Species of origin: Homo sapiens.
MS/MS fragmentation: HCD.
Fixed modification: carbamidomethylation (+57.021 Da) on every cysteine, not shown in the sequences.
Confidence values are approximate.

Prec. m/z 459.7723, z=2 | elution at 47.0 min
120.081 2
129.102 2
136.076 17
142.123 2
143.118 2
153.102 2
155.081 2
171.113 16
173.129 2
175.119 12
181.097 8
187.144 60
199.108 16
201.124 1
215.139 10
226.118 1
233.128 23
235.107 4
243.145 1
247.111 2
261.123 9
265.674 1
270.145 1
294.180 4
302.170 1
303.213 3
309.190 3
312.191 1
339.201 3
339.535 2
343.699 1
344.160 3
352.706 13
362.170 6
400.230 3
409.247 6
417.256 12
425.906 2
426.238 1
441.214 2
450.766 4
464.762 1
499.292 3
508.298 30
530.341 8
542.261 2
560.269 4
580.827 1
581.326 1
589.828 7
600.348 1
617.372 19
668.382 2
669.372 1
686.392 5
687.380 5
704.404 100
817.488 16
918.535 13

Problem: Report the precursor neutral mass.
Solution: (m/z − 1.00728) × 2 = 917.530 Da.

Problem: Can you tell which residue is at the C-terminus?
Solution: R, arginine.

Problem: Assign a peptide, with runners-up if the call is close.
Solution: {"TISSINKR": "99%"}

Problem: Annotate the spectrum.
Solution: y1 at 175.12, y2 at 303.21, y3 at 417.26, y4 at 530.34, y4^2 at 265.67, y5 at 617.37, y5^2 at 309.19, y6 at 704.40, y6^2 at 352.71, y7 at 817.49, y7^2 at 409.25, b2 at 215.14, b3 at 302.17, y3-NH3 at 400.23, y5-NH3 at 600.35, y6-H2O at 686.39, y6-NH3 at 687.38, y6-H2O^2 at 343.70, a2 at 187.14, precursor-H2O^2 at 450.77, precursor at 918.54, int. IS-CO at 173.13, int. IS at 201.12, int. NK at 243.15

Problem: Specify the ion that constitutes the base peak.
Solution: What appears at m/z 704.404 is y6, namely the last 6 residues (SSINKR), charge 1+.